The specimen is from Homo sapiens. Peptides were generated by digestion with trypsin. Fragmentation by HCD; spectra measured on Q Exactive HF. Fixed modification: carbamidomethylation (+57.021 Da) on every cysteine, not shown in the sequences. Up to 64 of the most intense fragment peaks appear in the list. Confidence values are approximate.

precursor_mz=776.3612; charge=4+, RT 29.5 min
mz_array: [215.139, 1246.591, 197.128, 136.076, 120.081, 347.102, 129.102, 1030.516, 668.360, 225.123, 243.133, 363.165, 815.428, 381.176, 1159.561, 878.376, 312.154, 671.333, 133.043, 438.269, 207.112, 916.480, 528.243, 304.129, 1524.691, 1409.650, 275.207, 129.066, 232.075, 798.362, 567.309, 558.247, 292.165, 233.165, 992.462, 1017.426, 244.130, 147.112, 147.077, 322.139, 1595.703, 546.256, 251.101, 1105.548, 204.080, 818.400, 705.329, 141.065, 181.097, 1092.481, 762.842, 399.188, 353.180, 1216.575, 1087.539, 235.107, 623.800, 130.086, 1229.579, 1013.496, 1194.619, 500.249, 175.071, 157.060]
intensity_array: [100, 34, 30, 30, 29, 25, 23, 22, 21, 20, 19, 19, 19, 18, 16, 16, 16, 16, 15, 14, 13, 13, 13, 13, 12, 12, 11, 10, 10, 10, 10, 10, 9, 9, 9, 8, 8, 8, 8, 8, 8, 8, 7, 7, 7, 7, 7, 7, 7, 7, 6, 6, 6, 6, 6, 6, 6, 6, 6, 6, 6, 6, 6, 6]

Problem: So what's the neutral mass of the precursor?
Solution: 3101.416 Da, where the mass equals 4 times (m/z − 1.00728).

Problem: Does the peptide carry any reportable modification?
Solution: None.

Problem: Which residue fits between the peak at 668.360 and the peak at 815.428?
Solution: A residue mass of 147.068, that of phenylalanine (F), matches the observed gap of 147.068.

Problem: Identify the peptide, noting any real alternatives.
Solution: ELSSFIDKGQELCADYSENTFTEYKK
Est. probability: 99%
Alternative assignments: none in contention

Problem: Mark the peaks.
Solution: y1 = 147.112; y2 = 275.207; y3 = 438.269; y4 = 567.309; y5 = 668.360; y6 = 815.428; y7 = 916.480; y8 = 1030.516; y9 = 1159.561; y10 = 1246.591; y10^2 = 623.800; y11 = 1409.650; y11^2 = 705.329; y12 = 1524.691; y12^2 = 762.842; y13 = 1595.703; y13^2 = 798.362; y14^2 = 878.376; b2 = 243.133; b10 = 1105.548; y1-H2O = 129.102; y1-NH3 = 130.086; y8-NH3 = 1013.496; b2-H2O = 225.123; b3-H2O = 312.154; b4-H2O = 399.188; b5-H2O = 546.256; b10-H2O = 1087.539; b11-H2O = 1216.575; a2 = 215.139; internal SS-CO = 147.077; internal SS-H2O = 157.060; internal SS = 175.071; internal CA-CO = 204.080; internal SF-CO = 207.112; internal CA = 232.075; internal SF = 235.107; internal DK = 244.130; internal YS = 251.101; internal YK = 292.165; internal SSF-H2O = 304.129; internal SSF = 322.139; internal CAD = 347.102; internal NTF = 363.165; imm(F) = 120.081; imm(C(cam)) = 133.043; imm(Y) = 136.076

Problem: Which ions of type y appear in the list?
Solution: y1, y2, y3, y4, y5, y6, y7, y8, y9, y10, y11, y12, y13 and y14.

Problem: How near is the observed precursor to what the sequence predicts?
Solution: That is an error of -0.6 ppm, since the calculated m/z is 776.3617.

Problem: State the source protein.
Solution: Vitamin D-binding protein (GC, P02774), residues 395 to 420.